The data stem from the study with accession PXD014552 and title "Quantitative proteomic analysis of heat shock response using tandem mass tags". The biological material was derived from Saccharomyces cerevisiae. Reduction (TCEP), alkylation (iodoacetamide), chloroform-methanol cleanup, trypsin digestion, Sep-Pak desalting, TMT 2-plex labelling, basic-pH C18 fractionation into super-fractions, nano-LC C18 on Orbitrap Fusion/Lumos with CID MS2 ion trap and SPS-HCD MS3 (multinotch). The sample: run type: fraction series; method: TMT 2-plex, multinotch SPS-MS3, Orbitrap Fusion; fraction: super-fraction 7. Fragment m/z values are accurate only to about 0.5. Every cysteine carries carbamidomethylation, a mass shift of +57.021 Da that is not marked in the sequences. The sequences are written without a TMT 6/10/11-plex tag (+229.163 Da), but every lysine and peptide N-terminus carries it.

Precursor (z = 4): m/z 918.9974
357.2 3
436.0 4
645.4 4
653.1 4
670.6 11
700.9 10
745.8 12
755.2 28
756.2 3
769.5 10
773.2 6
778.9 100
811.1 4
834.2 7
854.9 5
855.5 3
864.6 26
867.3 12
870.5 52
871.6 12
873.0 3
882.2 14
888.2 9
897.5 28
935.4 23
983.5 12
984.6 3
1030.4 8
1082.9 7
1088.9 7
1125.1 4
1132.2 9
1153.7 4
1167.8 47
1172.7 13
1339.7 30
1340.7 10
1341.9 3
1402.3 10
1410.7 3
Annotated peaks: nothing assigned
Proposed sequence: unknown